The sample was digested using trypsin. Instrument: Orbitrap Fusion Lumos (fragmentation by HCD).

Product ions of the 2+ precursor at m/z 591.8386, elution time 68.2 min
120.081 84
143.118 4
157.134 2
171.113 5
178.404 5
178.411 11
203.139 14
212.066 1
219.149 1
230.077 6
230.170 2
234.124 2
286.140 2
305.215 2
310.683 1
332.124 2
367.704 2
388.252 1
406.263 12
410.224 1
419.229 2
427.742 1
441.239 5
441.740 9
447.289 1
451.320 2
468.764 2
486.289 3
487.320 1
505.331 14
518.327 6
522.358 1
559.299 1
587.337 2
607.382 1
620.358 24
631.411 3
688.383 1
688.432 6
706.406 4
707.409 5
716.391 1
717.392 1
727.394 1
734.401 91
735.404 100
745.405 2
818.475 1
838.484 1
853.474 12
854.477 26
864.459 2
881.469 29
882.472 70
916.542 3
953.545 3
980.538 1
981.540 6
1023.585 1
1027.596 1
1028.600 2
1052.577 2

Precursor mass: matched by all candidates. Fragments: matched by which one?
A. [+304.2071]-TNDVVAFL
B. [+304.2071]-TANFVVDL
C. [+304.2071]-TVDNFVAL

C.

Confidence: near certain
Assignments:
203.139: y2
406.263: b1
505.331: b2
620.358: b3
734.401: b4
881.469: b5
980.538: b6
487.320: b2-H2O
716.391: b4-H2O
706.406: a4
853.474: a5
143.118: internal VA-CO
171.113: internal VA
230.077: internal DN
120.081: immonium F
305.215: tag ion